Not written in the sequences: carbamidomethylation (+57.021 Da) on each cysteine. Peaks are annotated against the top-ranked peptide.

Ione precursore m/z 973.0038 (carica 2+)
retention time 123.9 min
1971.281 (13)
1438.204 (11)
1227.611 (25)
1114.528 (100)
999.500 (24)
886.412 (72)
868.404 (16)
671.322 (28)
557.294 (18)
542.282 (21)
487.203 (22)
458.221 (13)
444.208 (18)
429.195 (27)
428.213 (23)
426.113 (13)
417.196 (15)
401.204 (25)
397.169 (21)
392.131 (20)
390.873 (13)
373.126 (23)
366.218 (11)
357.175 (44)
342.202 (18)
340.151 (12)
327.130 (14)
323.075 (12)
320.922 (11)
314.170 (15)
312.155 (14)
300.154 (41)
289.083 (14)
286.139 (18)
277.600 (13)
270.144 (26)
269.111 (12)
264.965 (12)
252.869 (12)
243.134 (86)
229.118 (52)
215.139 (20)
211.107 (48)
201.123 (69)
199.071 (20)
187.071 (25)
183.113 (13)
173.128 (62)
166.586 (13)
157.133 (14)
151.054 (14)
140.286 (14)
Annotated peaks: b3 +LAD at 300.154, b4 +E at 429.195, b5 +L at 542.282, b6 +E at 671.322, b8 +SQ at 886.412, b9 +I at 999.500, b10 +D at 1114.528, b11 +L at 1227.611, y3-H2O at 314.170, b8-H2O at 868.404, a2 at 157.133, a4 at 401.204, int. IDL at 342.202, int. QID at 357.175, int. SSIE at 417.196, int. SQID at 444.208, int. LESQ at 458.221, int. DELE at 487.203
Suggested sequence: LADELESQIDLVSSIEAL, probability 90%
PTMs: none
Formula: C84H141N19O33
Calculated mass: 1943.9939 Da
Error: -0.4 ppm
Bonds covered: 8 of 17
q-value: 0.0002
Peptide ends: one end was not made by the enzyme

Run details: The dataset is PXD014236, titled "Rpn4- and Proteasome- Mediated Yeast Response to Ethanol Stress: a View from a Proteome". The material is from Saccharomyces cerevisiae. Baker's yeast strains (wild type, RPN4 deletion, and reduced-proteasome PRE1 promoter mutant) were exposed briefly to ethanol. The proteomes were compared to see how the ubiquitin-proteasome system and Rpn4 shape the ethanol stress response. Conditions of this sample: medium: YPD. The digesting enzyme was trypsin. Run on Q Exactive HF.